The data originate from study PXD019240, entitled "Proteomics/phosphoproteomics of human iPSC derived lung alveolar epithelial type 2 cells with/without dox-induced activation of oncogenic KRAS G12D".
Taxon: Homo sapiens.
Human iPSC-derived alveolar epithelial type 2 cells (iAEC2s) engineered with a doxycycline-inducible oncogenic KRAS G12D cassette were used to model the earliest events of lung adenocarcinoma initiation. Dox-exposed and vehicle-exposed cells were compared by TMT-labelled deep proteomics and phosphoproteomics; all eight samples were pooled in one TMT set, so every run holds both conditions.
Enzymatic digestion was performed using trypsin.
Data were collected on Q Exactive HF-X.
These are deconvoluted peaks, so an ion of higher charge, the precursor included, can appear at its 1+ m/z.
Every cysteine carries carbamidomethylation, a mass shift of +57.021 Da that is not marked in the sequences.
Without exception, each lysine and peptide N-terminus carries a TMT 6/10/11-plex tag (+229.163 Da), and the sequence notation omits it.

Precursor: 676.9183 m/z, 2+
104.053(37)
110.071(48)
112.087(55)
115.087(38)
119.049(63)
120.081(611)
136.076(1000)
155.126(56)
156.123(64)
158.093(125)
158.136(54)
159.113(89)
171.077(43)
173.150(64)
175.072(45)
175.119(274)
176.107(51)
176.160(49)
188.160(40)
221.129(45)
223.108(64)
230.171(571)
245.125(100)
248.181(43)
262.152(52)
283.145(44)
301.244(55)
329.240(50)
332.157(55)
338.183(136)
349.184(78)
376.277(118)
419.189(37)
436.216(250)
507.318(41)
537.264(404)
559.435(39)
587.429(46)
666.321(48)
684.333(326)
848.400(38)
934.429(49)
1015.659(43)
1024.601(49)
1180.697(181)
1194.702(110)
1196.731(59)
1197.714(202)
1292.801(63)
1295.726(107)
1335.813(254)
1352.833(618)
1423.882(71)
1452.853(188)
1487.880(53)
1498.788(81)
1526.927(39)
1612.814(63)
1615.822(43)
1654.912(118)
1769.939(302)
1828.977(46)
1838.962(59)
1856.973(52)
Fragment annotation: y_1 +R 175.12, y_2 +Y 338.18, y_6 1024.60, b_1 +V 329.24, b_5 1015.66, y_1-NH3 158.09, a_1 301.24, parent 1352.83, imm R-NH3 112.09, imm Y 136.08, intact tag 230.17
ID: VSLKEYR
Assignment confidence: likely
Runners-up: none
Observed mass: 1351.822 Da